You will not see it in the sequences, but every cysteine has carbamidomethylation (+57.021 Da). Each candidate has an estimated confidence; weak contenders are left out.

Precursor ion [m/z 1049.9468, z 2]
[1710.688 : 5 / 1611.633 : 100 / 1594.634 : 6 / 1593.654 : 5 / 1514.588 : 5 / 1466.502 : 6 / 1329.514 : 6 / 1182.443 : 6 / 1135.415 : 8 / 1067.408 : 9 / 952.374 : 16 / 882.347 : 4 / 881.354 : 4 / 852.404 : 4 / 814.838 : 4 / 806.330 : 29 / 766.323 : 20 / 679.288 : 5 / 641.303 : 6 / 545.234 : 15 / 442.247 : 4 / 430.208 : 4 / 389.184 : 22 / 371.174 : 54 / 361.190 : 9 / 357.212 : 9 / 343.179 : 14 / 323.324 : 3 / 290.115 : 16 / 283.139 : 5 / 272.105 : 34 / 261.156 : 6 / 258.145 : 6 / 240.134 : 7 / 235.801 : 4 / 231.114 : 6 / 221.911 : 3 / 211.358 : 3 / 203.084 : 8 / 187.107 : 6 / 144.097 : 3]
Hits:
1) MASVVPGQFDDADSSDSENK | 0.99
PTMs: none
Monoisotopic mass: 2097.8797 Da
Error: -0.3 ppm
Cleavages seen: 13 of 19
Source protein: Serine/threonine-protein kinase RIO1 (Riok1, Q922Q2)
Location: 8-27
Organism: Mus musculus
Residues whose order the peaks leave open: M1-A2, G7-Q8, S15-E18, N19-K20
Peak identities: 187.11 (internal-SV) | 203.08 (b2) | 240.13 (internal-ASV-H2O) | 258.15 (internal-ASV) | 261.16 (y2) | 272.11 (b3-H2O) | 283.14 (internal-PGQ) | 290.12 (b3) | 357.21 (internal-ASVV) | 361.19 (a4) | 371.17 (b4-H2O) | 389.18 (b4) | 430.21 (internal-PGQF) | 545.23 (internal-PGQFD) | 679.29 (y6) | 766.32 (y7) | 806.33 (y15++) | 881.35 (y8) | 952.37 (y9) | 1067.41 (y10) | 1182.44 (y11) | 1329.51 (y12) | 1514.59 (y14) | 1593.65 (y15-H2O) | 1594.63 (y15-NH3) | 1611.63 (y15) | 1710.69 (y16)

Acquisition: The specimen is from Mus musculus. Recorded for this sample: strain: Pkd1 flox/flox; Pax8rtTA; TetOCre; material: primary kidney cell culture; extract: anti-Anks3 immunoprecipitate, 75 kDa gel band. Protein digestion was performed with trypsin. Recorded on Q Exactive Plus.